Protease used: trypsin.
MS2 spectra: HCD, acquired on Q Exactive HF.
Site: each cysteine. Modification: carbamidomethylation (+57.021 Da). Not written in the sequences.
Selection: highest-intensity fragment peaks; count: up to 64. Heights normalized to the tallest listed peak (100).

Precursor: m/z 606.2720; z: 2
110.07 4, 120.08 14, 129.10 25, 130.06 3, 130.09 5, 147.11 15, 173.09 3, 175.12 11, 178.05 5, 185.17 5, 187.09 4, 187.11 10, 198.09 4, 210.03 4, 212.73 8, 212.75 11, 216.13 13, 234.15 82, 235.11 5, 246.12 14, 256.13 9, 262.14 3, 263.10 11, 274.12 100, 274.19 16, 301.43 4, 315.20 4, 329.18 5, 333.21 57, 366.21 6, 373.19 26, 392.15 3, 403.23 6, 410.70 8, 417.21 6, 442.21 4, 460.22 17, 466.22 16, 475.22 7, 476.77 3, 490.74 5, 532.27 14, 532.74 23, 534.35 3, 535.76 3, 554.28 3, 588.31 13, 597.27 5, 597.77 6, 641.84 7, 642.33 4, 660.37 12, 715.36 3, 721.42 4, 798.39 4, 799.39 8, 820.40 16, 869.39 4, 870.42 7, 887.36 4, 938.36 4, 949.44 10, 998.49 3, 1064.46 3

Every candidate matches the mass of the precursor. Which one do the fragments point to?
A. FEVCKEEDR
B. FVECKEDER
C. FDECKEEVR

Answer: C
Ion types: b and y; matched: 3 for A, 3 for B and 14 for C.

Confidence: very strong
Assignments: {"120.08": "immonium F", "175.12": "y1", "235.11": "a2", "263.10": "b2", "274.19": "y2", "392.15": "b3", "403.23": "y3", "410.70": "y6(2+)", "466.22": "y7-H2O(2+)", "475.22": "y7(2+)", "532.27": "y4", "532.74": "y8(2+)", "597.27": "precursor-H2O(2+)", "597.77": "precursor-H2O(2+)+i", "660.37": "y5", "820.40": "y6", "938.36": "b7", "949.44": "y7", "1064.46": "y8"}